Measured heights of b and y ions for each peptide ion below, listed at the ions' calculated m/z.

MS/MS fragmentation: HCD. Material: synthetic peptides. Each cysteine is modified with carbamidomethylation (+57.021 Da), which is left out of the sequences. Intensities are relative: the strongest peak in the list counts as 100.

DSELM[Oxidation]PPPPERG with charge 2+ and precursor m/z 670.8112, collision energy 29
1. 203.066 (2) = b2
2. 232.140 (1) = y2
3. 326.674 (5) = y6²⁺
4. 332.109 (13) = b3
5. 375.201 (17) = y7²⁺
6. 445.193 (17) = b4
7. 448.718 (7) = y8²⁺
8. 458.236 (3) = y4
9. 505.260 (1) = y9²⁺
10. 555.289 (5) = y5
11. 592.228 (11) = b5
12. 652.341 (11) = y6
13. 689.281 (1) = b6
14. 749.394 (100) = y7
15. 786.334 (1) = b7
16. 883.387 (1) = b8
17. 896.429 (9) = y8
18. 1009.514 (1) = y9

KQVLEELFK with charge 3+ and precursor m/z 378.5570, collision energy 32
1. 147.113 (100) = y1
2. 204.136 (5) = y3²⁺
3. 257.161 (14) = b2
4. 294.181 (82) = y2
5. 356.229 (83) = b3
6. 407.265 (28) = y3
7. 469.313 (33) = b4
8. 536.308 (22) = y4
9. 598.356 (16) = b5
10. 665.350 (18) = y5

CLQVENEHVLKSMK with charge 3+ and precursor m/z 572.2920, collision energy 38
1. 147.113 (100) = y1
2. 274.122 (39) = b2
3. 278.153 (21) = y2
4. 365.185 (57) = y3
5. 402.181 (25) = b3
6. 421.749 (12) = y7²⁺
7. 493.280 (30) = y4
8. 543.292 (18) = y9²⁺
9. 606.364 (37) = y5
10. 607.814 (19) = y10²⁺
11. 657.348 (25) = y11²⁺
12. 705.433 (26) = y6
13. 842.492 (29) = y7
14. 1085.577 (16) = y9
15. 1214.620 (17) = y10

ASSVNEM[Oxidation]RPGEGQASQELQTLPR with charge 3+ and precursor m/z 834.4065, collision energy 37
1. 159.076 (24) = b2
2. 175.119 (28) = y1
3. 246.108 (11) = b3
4. 272.172 (100) = y2
5. 385.256 (23) = y3
6. 486.303 (54) = y4
7. 614.362 (71) = y5
8. 727.446 (99) = y6
9. 805.910 (13) = y15²⁺
10. 856.489 (67) = y7
11. 883.961 (24) = y16²⁺
12. 891.399 (9) = b8
13. 957.479 (12) = y17²⁺
14. 984.547 (53) = y8
15. 1022.000 (11) = y18²⁺
16. 1071.579 (86) = y9
17. 1079.021 (38) = y19²⁺
18. 1128.556 (11) = y20²⁺
19. 1142.616 (57) = y10
20. 1172.072 (17) = y21²⁺
21. 1174.516 (10) = b11
22. 1327.696 (21) = y12
23. 1359.596 (9) = b13

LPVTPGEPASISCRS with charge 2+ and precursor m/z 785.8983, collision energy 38
1. 211.144 (100) = b2
2. 262.151 (3) = y2
3. 310.213 (13) = b3
4. 411.260 (22) = b4
5. 422.182 (3) = y3
6. 439.213 (4) = y8²⁺
7. 509.214 (9) = y4
8. 580.772 (7) = y11²⁺
9. 622.298 (6) = y5
10. 631.296 (2) = y12²⁺
11. 709.330 (8) = y6
12. 780.367 (6) = y7
13. 877.420 (80) = y8
14. 1006.462 (3) = y9
15. 1063.484 (17) = y10
16. 1160.536 (89) = y11
17. 1261.584 (16) = y12
18. 1360.653 (10) = y13
19. 1457.705 (2) = y14

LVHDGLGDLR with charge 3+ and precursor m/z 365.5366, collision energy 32
1. 144.605 (1) = y2²⁺
2. 175.119 (15) = y1
3. 175.613 (1) = b3²⁺
4. 202.119 (2) = y3²⁺
5. 213.160 (1) = b2
6. 230.629 (1) = y4²⁺
7. 233.126 (1) = b4²⁺
8. 261.637 (1) = b5²⁺
9. 287.171 (1) = y5²⁺
10. 288.203 (100) = y2
11. 350.219 (4) = b3
12. 403.230 (9) = y3
13. 441.725 (8) = y8²⁺
14. 460.251 (25) = y4
15. 465.246 (2) = b4
16. 491.259 (1) = y9²⁺
17. 522.267 (11) = b5
18. 573.336 (1) = y5
19. 630.357 (6) = y6
20. 635.351 (1) = b6
21. 692.373 (1) = b7
22. 745.384 (8) = y7
23. 807.400 (1) = b8
24. 882.443 (1) = y8

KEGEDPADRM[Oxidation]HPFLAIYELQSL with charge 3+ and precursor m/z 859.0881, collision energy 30
1. 132.102 (13) = y1
2. 219.134 (33) = y2
3. 347.193 (9) = y3
4. 559.236 (28) = b5
5. 641.778 (16) = b11²⁺
6. 690.304 (2) = b12²⁺
7. 727.326 (3) = b7
8. 752.383 (2) = y6
9. 763.838 (9) = b13²⁺
10. 820.380 (20) = b14²⁺
11. 842.353 (7) = b8
12. 855.899 (64) = b15²⁺
13. 912.441 (68) = b16²⁺
14. 993.973 (33) = b17²⁺
15. 1009.014 (2) = y17²⁺
16. 1058.494 (100) = b18²⁺
17. 1115.036 (45) = b19²⁺
18. 1179.065 (16) = b20²⁺
19. 1282.548 (5) = b11

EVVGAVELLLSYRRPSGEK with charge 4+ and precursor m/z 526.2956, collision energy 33
1. 147.113 (14) = y1
2. 229.118 (21) = b2
3. 516.623 (6) = y13³⁺
4. 540.283 (12) = y9²⁺
5. 549.646 (29) = y14³⁺
6. 573.325 (12) = y15³⁺
7. 592.332 (24) = y16³⁺
8. 596.825 (7) = y10²⁺
9. 653.367 (26) = y11²⁺
10. 709.909 (47) = y12²⁺
11. 774.431 (100) = y13²⁺
12. 823.965 (42) = y14²⁺
13. 859.483 (12) = y15²⁺
14. 887.994 (43) = y16²⁺

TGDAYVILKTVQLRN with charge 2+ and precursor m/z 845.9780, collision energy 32
1. 133.061 (2) = y1
2. 159.076 (6) = b2
3. 274.103 (45) = b3
4. 289.162 (7) = y2
5. 345.140 (43) = b4
6. 402.246 (6) = y3
7. 429.761 (4) = y7²⁺
8. 486.303 (2) = y8²⁺
9. 508.204 (50) = b5
10. 530.305 (14) = y4
11. 542.846 (4) = y9²⁺
12. 592.380 (12) = y10²⁺
13. 607.272 (47) = b6
14. 629.373 (18) = y5
15. 673.911 (12) = y11²⁺
16. 709.430 (11) = y12²⁺
17. 720.356 (17) = b7
18. 730.421 (65) = y6
19. 766.943 (5) = y13²⁺
20. 779.951 (7) = b14²⁺
21. 795.454 (4) = y14²⁺
22. 833.440 (6) = b8
23. 858.516 (84) = y7
24. 971.600 (100) = y8
25. 1062.583 (4) = b10
26. 1084.684 (97) = y9
27. 1183.752 (48) = y10
28. 1346.815 (13) = y11

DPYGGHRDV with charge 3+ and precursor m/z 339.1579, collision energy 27
1. 213.087 (6) = b2
2. 263.640 (19) = y4²⁺
3. 292.151 (14) = y5²⁺
4. 320.662 (100) = y6²⁺
5. 389.214 (12) = y3
6. 392.180 (6) = b7²⁺
7. 402.193 (78) = y7²⁺
8. 450.720 (13) = y8²⁺
9. 526.273 (9) = y4
10. 583.295 (15) = y5
11. 640.316 (77) = y6
12. 803.379 (21) = y7

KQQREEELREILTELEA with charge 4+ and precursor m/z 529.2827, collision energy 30
1. 219.098 (3) = y2
2. 400.206 (1) = b6²⁺
3. 442.897 (1) = b10³⁺
4. 480.592 (1) = b11³⁺
5. 518.286 (6) = b12³⁺
6. 537.295 (2) = y9²⁺
7. 551.969 (12) = b13³⁺
8. 594.983 (56) = b14³⁺
9. 632.678 (9) = b15³⁺
10. 670.363 (1) = b5
11. 675.692 (3) = b16³⁺
12. 720.384 (2) = b11²⁺
13. 776.926 (8) = b12²⁺
14. 827.450 (11) = b13²⁺
15. 891.971 (100) = b14²⁺
16. 948.513 (20) = b15²⁺

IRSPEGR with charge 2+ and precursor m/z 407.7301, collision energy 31
1. 175.119 (100) = y1
2. 270.192 (17) = b2
3. 351.188 (66) = y6²⁺
4. 545.268 (89) = y5
5. 640.341 (43) = b6
6. 701.369 (15) = y6